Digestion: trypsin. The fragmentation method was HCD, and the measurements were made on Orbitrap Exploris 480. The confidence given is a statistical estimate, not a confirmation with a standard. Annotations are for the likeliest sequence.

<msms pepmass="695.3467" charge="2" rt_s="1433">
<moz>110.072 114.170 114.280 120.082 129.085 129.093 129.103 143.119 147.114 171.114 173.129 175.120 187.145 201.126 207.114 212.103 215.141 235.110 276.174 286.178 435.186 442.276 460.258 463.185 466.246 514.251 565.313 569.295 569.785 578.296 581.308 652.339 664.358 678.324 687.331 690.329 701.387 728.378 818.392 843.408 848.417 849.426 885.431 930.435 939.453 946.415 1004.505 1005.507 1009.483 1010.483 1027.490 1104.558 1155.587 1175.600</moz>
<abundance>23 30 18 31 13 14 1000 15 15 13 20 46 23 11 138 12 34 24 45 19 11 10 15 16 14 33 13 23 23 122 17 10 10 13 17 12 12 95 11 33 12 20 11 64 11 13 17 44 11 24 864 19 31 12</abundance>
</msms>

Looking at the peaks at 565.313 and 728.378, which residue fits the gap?
Taking the difference yields 163.065, in agreement with tyrosine (Y), residue mass 163.063.

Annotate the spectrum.
175.120 y1, 466.246 y3, 565.313 y4, 728.378 y5, 843.408 y6, 930.435 y7, 1027.490 y8, 514.251 y8++, 1155.587 y9, 578.296 y9++, 235.110 b2, 460.258 b4, 1009.483 y8-H2O, 569.295 y9-H2O++, 569.785 y9-NH3++, 207.114 a2, 276.174 int FK, 463.185 int PSDY, 120.082 immonium F

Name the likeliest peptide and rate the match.
SFKPSDYVQYR
Estimated confidence: 0.99

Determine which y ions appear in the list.
y1, y3, y4, y5, y6, y7, y8 and y9.

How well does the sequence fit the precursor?
The computed m/z is 695.3435; the error is therefore +4.6 ppm.

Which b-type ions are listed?
b2 and b4.